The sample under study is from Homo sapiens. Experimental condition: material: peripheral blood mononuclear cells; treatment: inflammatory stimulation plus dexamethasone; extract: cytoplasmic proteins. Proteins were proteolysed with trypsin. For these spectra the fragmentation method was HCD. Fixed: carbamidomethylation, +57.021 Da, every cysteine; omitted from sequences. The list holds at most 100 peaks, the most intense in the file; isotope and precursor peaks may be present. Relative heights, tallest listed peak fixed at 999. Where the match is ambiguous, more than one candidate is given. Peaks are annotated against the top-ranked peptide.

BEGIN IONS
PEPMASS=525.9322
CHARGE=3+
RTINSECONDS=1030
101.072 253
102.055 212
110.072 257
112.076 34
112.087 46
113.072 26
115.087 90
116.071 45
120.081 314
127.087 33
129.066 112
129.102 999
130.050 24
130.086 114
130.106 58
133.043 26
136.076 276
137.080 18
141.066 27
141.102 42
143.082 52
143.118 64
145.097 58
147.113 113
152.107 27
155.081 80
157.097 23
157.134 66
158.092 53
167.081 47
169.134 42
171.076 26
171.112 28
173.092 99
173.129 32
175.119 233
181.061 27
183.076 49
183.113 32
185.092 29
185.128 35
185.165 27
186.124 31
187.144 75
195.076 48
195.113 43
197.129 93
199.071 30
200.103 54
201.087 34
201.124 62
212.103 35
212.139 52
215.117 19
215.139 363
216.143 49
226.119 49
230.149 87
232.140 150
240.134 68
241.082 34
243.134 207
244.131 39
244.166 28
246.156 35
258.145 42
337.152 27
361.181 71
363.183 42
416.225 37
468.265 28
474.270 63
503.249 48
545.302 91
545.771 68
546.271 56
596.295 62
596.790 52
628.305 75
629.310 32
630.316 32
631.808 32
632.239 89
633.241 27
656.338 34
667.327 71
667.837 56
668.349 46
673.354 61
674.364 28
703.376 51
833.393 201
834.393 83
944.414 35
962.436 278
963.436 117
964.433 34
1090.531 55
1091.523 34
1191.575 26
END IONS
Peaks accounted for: 215.139 (a2), 962.436 (y8), 101.072 (immonium Q), 175.119 (y1), 102.055 (immonium E), 243.134 (b2), 833.393 (y7), 232.140 (y2), 963.436 (y8 isotope), 545.302 (y5), 834.393 (y7 isotope), 361.181 (y3), 667.327 (y12++), 545.771 (y9++), 474.270 (y4), 596.295 (y10++), 673.354 (y6), 546.271 (y9++ isotope), 1090.531 (y9), 158.092 (y1-NH3), 216.143 (a2 isotope), 226.119 (int AAT-H2O), 112.087 (immonium R-NH3), 244.131 (int AAT), 944.414 (y8-H2O), 656.338 (y6-NH3), 964.433 (y8 2nd isotope), 631.808 (y11++), 1191.575 (y10), 133.043 (immonium C(cam)), 215.117 (y2-NH3)
Top candidate: LEAATKECQALEGR
Probability: 99%
Modified residues: only the fixed ones
Mass error: +1.6 ppm
Intensity explained: 39%
Cleavages seen: 12 of 13
Protein: NF-kappa-B essential modulator (IKBKG, Q9Y6K9)
Residues: 160-173